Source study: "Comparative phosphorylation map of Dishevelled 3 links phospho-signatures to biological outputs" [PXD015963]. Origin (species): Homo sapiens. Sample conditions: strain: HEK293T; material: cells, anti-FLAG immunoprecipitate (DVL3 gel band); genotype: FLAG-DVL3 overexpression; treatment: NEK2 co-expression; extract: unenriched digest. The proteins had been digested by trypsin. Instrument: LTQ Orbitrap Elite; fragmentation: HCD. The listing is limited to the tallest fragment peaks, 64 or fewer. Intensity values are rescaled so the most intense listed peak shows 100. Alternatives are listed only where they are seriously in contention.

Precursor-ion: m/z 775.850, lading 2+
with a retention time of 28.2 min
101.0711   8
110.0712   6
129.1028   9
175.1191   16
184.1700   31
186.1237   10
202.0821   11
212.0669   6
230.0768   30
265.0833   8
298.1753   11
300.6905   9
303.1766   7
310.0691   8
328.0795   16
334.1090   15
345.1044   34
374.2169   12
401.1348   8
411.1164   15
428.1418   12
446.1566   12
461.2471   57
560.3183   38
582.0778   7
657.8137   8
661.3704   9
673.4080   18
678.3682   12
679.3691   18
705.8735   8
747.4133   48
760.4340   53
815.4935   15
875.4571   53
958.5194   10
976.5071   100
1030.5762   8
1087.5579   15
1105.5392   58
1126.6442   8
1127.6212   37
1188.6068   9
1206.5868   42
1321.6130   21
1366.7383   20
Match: DNDTETDSLVSAQR
Reliability: 0.99
Modified residues: none
Chemical formula: C60H99N19O29
Theoretical neutral mass: 1549.6856 Da
Backbone bonds with an ion: 12 of 13
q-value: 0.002
Organism: Homo sapiens
Measured neutral mass: 1549.685 Da
Stretches of unproven order: D1-N2
What each peak is:
101.0711   8 (immonium Q)
110.0712   6 (unassigned)
129.1028   9 (unassigned)
175.1191   16 (y1)
184.1700   31 (unassigned)
186.1237   10 (unassigned)
202.0821   11 (a2)
212.0669   6 (b2-H2O)
230.0768   30 (b2)
265.0833   8 (unassigned)
298.1753   11 (unassigned)
300.6905   9 (unassigned)
303.1766   7 (y2)
310.0691   8 (unassigned)
328.0795   16 (b3-NH3)
334.1090   15 (unassigned)
345.1044   34 (b3)
374.2169   12 (y3)
401.1348   8 (unassigned)
411.1164   15 (unassigned)
428.1418   12 (b4-H2O)
446.1566   12 (b4)
461.2471   57 (y4)
560.3183   38 (y5)
582.0778   7 (unassigned)
657.8137   8 (unassigned)
661.3704   9 (unassigned)
673.4080   18 (y6)
678.3682   12 (unassigned)
679.3691   18 (unassigned)
705.8735   8 (unassigned)
747.4133   48 (unassigned)
760.4340   53 (y7)
815.4935   15 (unassigned)
875.4571   53 (y8)
958.5194   10 (unassigned)
976.5071   100 (y9)
1030.5762   8 (unassigned)
1087.5579   15 (y10-H2O)
1105.5392   58 (y10)
1126.6442   8 (unassigned)
1127.6212   37 (unassigned)
1188.6068   9 (y11-H2O)
1206.5868   42 (y11)
1321.6130   21 (y12)
1366.7383   20 (unassigned)